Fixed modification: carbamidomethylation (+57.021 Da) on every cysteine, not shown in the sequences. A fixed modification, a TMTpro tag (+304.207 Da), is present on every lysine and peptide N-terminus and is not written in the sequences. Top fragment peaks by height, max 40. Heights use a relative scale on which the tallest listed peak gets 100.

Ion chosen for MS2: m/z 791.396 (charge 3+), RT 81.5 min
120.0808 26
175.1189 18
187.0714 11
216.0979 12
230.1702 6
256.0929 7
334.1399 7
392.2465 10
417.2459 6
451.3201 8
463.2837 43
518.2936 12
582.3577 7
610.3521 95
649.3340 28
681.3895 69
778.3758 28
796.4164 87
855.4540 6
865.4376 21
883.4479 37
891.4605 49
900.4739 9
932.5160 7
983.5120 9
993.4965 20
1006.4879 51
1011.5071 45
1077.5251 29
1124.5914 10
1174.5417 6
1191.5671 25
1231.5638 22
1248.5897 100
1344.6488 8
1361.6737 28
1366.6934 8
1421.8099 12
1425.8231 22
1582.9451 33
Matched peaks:
1248.5897 y11
610.3521 b3
796.4164 b5
681.3895 b4
1006.4879 y8
891.4605 y7
1011.5071 b7
463.2837 b2
883.4479 b6
1077.5251 y9
649.3340 y5
1361.6737 y12
778.3758 y6
120.0808 imm. F
1191.5671 y10
1231.5638 y11-NH3
865.4376 b6-H2O
993.4965 b7-H2O
175.1189 y1
518.2936 y4
216.0979 int(SQ)
187.0714 int(AD)
1124.5914 b8
392.2465 b1
983.5120 a7
1366.6934 b11
1344.6488 y12-NH3
582.3577 a3
334.1399 int(FAD)
855.4540 a6
417.2459 y3
1174.5417 y10-NH3
Candidate: SAFADSQLGNADLEMTLER (99%)
Theoretical neutral mass: 2371.1650 Da | Cleavages seen: 17 of 18 | Source protein: Isoform 2 of Plakophilin-2 (Pkp2, F1M7L9-2) | Organism: Rattus norvegicus | Measured neutral mass: 2371.166 Da | Stretches of unproven order: L17-E18

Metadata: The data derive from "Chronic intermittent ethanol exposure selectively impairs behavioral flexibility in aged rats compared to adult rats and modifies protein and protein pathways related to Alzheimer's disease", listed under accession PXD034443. The material is from Rattus norvegicus. Sample details: material: hippocampus; time: young adult (8 weeks old at start); tmt mix: ethanol gavage and water gavage rats; fraction: 16. The peptides come from proteins digested with trypsin. Instrument used: Q Exactive HF.